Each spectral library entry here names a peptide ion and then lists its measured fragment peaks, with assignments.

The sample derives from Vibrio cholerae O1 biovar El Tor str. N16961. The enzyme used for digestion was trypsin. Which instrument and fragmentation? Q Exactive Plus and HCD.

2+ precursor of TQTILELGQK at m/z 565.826
101.071 (0.09) [imm. Q]
102.055 (0.10) [imm. E]
113.071 (0.10)
119.081 (0.54)
120.080 (0.10)
127.087 (0.13)
129.102 (0.31) [y1-H2O]
130.086 (0.12) [y1-NH3]
134.993 (0.08)
136.076 (0.23)
142.086 (0.11)
147.113 (0.24) [y1]
155.081 (0.07)
159.076 (0.08)
161.074 (0.07)
169.097 (0.09)
169.133 (0.13)
173.128 (0.07)
175.119 (0.11)
186.087 (0.24)
187.072 (0.15)
187.107 (0.94)
187.143 (0.08)
189.069 (0.07)
195.076 (0.25)
197.128 (0.08)
199.181 (0.10)
201.086 (0.08)
201.123 (0.25)
212.104 (0.08) [b2-H2O]
213.086 (0.11) [b2-NH3]
215.103 (0.14)
215.138 (0.11)
218.150 (0.14)
230.113 (0.56) [b2]
243.132 (0.10)
244.166 (0.10)
258.108 (0.15)
258.143 (0.07) [y2-NH3]
299.171 (0.08) [int LGQ]
303.177 (0.10)
313.150 (0.17) [b3-H2O]
331.162 (0.11) [b3]
332.193 (0.26) [y3]
445.276 (0.28) [y4]
446.267 (0.08)
457.267 (0.07) [int TILE]
531.288 (0.07)
574.319 (0.29) [y5]
589.320 (0.07)
645.357 (0.23)
687.402 (0.65) [y6]
701.394 (0.09)
702.398 (0.13)
758.439 (0.07)
800.487 (0.36) [y7]
816.450 (0.11)
831.438 (0.12)
846.473 (0.07)
901.534 (1.00) [y8]
903.453 (0.10)
930.527 (0.08)
943.507 (0.09)
1061.566 (0.08)
Match probability: 99%